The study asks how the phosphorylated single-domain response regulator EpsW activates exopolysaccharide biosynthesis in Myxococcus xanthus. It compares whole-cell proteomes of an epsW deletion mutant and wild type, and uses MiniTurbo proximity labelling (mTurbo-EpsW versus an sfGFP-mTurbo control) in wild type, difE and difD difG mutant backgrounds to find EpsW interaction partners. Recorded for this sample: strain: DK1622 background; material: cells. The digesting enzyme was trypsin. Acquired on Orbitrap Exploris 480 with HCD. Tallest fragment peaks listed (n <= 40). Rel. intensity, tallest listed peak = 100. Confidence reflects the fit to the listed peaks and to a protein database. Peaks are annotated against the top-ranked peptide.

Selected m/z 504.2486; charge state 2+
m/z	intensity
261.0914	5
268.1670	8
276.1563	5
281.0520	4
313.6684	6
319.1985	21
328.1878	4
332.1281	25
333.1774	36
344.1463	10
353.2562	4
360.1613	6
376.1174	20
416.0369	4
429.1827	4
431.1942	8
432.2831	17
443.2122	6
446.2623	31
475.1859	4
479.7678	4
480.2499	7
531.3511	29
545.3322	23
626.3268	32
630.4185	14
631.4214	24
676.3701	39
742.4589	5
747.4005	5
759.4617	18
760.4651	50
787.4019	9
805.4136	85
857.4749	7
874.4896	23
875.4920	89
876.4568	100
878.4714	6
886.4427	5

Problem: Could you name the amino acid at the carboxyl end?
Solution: Lysine, i.e. K.

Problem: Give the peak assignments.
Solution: 276.1563 y2, 333.1774 y3, 446.2623 y4, 545.3322 y5, 676.3701 y6, 805.4136 y7, 876.4568 y8, 332.1281 b3, 787.4019 y7-H2O, 261.0914 internal-EM, 360.1613 internal-EMV, 431.1942 internal-AEMV

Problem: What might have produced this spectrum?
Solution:
* MAEMVIGEK	0.99
Apparently also in the isolation window: MDEVVLATK [z=2] - 319.1985 y3, 376.1174 b3, 432.2831 y4, 475.1859 b4, 531.3511 y5, 630.4185 y6, 759.4617 y7, 874.4896 y8